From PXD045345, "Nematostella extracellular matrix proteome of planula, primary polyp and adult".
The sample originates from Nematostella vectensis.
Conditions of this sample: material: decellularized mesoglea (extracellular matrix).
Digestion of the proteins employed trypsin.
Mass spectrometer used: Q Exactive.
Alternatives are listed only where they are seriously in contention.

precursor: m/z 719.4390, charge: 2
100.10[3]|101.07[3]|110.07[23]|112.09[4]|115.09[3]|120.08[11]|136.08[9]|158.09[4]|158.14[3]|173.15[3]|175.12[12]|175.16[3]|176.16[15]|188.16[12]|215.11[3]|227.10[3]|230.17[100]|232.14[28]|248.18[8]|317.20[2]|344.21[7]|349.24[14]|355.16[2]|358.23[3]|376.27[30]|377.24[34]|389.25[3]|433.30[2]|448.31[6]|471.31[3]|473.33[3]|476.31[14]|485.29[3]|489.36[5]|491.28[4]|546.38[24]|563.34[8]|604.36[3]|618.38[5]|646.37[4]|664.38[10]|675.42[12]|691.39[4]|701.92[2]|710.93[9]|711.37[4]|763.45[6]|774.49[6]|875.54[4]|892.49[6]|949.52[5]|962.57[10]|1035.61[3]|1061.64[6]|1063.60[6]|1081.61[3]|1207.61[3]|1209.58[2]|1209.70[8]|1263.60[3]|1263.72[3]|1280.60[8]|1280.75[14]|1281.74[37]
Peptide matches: {"[TMT6plex]-FVSTVEGLK[TMT6plex]": "confident, 99%"}
Modifications: a TMT 6/10/11-plex tag on the N-terminus and a TMT 6/10/11-plex tag on K9
Molecular formula: C61[13C]8H114N12[15N]2O18
Precursor error: -0.7 ppm
Observed mass: 1436.863 Da
Stretches of unproven order: none
Fragment matches:
100.10[3] n/a|101.07[3] n/a|110.07[23] n/a|112.09[4] n/a|115.09[3] n/a|120.08[11] Imm-F|136.08[9] n/a|158.09[4] n/a|158.14[3] n/a|173.15[3] n/a|175.12[12] n/a|175.16[3] n/a|176.16[15] n/a|188.16[12] n/a|215.11[3] n/a|227.10[3] n/a|230.17[100] whole tag|232.14[28] n/a|248.18[8] n/a|317.20[2] n/a|344.21[7] n/a|349.24[14] a(1)|355.16[2] n/a|358.23[3] n/a|376.27[30] y(1)|377.24[34] b(1)|389.25[3] n/a|433.30[2] n/a|448.31[6] a(2)|471.31[3] n/a|473.33[3] n/a|476.31[14] b(2)|485.29[3] n/a|489.36[5] y(2)|491.28[4] n/a|546.38[24] y(3)|563.34[8] b(3)|604.36[3] n/a|618.38[5] n/a|646.37[4] b(4)-H2O|664.38[10] b(4)|675.42[12] y(4)|691.39[4] n/a|701.92[2] n/a|710.93[9] n/a|711.37[4] n/a|763.45[6] b(5)|774.49[6] y(5)|875.54[4] y(6)|892.49[6] b(6)|949.52[5] b(7)|962.57[10] y(7)|1035.61[3] n/a|1061.64[6] y(8)|1063.60[6] n/a|1081.61[3] n/a|1207.61[3] n/a|1209.58[2] n/a|1209.70[8] n/a|1263.60[3] n/a|1263.72[3] n/a|1280.60[8] n/a|1280.75[14] n/a|1281.74[37] n/a